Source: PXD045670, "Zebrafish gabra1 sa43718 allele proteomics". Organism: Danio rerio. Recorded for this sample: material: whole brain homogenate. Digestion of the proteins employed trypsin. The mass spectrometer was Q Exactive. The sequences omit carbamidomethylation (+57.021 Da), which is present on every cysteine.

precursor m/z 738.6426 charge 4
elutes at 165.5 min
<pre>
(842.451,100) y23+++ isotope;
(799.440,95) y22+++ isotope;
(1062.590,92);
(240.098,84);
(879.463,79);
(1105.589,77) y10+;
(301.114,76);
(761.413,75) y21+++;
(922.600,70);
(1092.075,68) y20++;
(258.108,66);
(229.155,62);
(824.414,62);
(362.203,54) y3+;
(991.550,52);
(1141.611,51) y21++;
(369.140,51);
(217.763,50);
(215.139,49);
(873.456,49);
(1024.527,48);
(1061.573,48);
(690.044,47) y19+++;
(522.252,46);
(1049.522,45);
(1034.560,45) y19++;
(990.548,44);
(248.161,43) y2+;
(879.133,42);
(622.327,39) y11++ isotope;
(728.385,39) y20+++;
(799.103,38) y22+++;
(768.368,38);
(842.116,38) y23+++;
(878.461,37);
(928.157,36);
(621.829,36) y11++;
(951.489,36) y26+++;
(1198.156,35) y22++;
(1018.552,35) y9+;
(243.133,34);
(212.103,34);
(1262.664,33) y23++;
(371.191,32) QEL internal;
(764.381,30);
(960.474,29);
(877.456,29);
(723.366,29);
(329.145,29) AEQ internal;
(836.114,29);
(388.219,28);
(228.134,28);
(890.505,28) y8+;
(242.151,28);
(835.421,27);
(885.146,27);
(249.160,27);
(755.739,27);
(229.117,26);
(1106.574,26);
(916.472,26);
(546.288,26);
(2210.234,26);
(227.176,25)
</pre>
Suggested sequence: VAEQELVDASERVGLLHSQNTSLINTK, low, 45%; VAEQELVDASERVGLLHSQNTSLLNTK, low, 45%